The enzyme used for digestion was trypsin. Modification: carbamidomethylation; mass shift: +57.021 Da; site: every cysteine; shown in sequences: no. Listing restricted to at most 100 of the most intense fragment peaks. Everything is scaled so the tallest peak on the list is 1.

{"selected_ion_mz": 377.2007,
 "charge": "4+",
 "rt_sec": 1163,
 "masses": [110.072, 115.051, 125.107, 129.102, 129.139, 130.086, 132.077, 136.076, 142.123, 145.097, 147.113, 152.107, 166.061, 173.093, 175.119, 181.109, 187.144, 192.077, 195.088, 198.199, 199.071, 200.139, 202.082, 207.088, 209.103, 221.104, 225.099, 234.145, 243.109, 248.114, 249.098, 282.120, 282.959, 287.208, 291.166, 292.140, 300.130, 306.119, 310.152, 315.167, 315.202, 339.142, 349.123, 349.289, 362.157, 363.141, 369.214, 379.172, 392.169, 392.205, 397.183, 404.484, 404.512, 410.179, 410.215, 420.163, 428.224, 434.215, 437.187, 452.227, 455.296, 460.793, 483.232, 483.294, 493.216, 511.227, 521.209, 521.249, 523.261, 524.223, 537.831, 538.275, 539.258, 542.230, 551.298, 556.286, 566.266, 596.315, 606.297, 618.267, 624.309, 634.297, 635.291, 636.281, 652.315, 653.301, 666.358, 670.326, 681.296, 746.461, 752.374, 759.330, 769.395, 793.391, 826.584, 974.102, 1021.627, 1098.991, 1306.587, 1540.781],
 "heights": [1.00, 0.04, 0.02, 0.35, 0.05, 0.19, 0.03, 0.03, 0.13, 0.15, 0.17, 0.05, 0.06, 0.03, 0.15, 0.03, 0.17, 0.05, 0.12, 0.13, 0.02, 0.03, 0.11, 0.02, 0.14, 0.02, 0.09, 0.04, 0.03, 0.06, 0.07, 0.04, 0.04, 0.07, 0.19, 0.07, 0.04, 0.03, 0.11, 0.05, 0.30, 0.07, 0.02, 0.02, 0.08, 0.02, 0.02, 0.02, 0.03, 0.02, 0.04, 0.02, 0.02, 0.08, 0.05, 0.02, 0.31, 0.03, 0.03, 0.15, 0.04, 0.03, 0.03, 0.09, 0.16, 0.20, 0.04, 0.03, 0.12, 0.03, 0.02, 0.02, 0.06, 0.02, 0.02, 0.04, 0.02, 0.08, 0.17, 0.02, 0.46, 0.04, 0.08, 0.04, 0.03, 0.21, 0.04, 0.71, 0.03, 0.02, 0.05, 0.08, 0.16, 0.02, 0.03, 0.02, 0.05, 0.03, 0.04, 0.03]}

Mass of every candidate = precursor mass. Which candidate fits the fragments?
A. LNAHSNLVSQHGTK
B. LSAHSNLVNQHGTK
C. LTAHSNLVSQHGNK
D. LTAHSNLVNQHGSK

D: LTAHSNLVNQHGSK. The b and y ion matches total 2 for A, 2 for B, 4 for C and 8 for D.

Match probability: 99%
Explained peaks:
immonium H: 110.072
y6+: 670.326
b6+: 624.309
y1-H2O+: 129.102
y4+: 428.224
y6-NH3+: 653.301
y3+: 291.166
y1-NH3+: 130.086
a2+: 187.144
y1+: 147.113
b6-H2O+: 606.297
y7+: 769.395
int. TA-CO: 145.097
int. HSNL: 452.227
int. AH: 209.103
int. HG: 195.088
int. TAH: 310.152
int. SN: 202.082
int. HS: 225.099
int. AHSN: 410.179
a6+: 596.315
int. TAH-H2O: 292.140
int. HSN: 339.142
y5-NH3+: 539.258
y4-H2O+: 410.215
y7-NH3+: 752.374
int. SNL: 315.167
y5+: 556.286
int. TAHS: 397.183
int. HGS: 282.120
y2+: 234.145
int. TA: 173.093
y6-H2O+: 652.315
int. NQHG: 437.187
int. NQ: 243.109
int. AH-CO: 181.109
int. HS-H2O: 207.088
y5-H2O+: 538.275